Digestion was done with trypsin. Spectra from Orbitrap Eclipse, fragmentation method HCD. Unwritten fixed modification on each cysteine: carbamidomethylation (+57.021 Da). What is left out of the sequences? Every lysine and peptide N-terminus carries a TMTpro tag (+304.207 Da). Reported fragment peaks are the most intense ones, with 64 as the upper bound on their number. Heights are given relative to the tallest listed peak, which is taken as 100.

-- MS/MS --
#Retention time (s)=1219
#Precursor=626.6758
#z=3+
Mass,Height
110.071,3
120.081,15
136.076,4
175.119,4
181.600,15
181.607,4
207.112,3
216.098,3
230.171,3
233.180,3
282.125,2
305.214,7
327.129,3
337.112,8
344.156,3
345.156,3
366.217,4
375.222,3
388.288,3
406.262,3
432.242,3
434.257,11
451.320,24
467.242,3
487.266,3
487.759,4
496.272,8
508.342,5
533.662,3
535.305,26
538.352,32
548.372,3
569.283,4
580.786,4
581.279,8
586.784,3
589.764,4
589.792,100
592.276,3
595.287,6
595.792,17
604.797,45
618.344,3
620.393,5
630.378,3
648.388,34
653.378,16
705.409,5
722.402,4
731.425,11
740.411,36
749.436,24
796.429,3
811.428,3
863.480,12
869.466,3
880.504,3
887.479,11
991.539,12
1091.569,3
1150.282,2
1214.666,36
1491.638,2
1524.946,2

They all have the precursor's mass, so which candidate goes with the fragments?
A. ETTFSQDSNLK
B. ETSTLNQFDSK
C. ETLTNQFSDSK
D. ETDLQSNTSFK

The answer is ETLTNQFSDSK, option C. b and y ions matched to peaks: 4 for A, 5 for B, 11 for C and 3 for D.

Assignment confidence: almost certain, 99%
Ion assignments: 120.081 [imm. F]; 216.098 [int(TN)]; 305.214 [cleaved tag]; 344.156 [int(TNQ)]; 406.262 [a(1)]; 434.257 [b(1)]; 451.320 [y(1)]; 535.305 [b(2)]; 538.352 [y(2)]; 620.393 [a(3)]; 630.378 [b(3)-H2O]; 648.388 [b(3)]; 653.378 [y(3)]; 722.402 [y(4)-H2O]; 731.425 [b(4)-H2O]; 740.411 [y(4)]; 749.436 [b(4)]; 863.480 [b(5)]; 869.466 [y(5)-H2O]; 887.479 [y(5)]; 991.539 [b(6)]